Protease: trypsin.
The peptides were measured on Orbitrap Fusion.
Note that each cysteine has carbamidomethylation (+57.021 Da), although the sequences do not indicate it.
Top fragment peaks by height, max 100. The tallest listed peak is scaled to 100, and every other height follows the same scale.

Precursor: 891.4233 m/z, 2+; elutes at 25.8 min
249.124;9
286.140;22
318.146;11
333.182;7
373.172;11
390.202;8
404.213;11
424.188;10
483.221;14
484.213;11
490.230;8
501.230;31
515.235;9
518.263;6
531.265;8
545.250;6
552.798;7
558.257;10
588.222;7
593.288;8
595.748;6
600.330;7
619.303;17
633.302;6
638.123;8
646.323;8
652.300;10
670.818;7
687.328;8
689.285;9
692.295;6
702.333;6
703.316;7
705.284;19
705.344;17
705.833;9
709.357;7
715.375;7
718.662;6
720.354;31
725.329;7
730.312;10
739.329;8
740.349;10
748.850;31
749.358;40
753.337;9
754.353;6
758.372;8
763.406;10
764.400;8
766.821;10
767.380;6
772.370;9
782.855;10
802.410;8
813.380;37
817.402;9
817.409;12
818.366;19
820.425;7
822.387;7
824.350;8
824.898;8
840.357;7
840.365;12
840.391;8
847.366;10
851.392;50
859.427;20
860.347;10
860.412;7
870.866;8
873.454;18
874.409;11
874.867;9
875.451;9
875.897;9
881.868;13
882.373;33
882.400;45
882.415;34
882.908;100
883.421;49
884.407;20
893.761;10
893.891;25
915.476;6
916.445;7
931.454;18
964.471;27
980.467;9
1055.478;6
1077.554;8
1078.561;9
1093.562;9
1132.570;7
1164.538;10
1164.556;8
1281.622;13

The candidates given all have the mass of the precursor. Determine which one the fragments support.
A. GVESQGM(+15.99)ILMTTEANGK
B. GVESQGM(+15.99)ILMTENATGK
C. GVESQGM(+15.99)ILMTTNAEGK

C fits best.

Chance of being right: 0.99
Peak annotations: b(3) 286.140, internal-GM(+15.99)I 318.146, y(3) 333.182, b(4) 373.172, y(4) 404.213, b(5)-H2O 483.221, b(5)-NH3 484.213, b(5) 501.230, y(5) 518.263, b(6) 558.257, y(6) 619.303, y(7)-H2O 702.333, y(7)-NH3 703.316, b(7) 705.284, y(13) 2+ 705.344, y(7) 720.354, y(14)-NH3 2+ 740.349, y(14) 2+ 748.850, y(14) 2+ M+1 749.358, y(15) 2+ 813.380, b(8) 818.366, y(8) 851.392, precursor-CH4SO 2+ 859.427, precursor-H2O 2+ 882.415, precursor-NH3 2+ 882.908, b(9) 931.454, y(9) 964.471, y(10) 1077.554, y(10) M+1 1078.561, y(12) 1281.622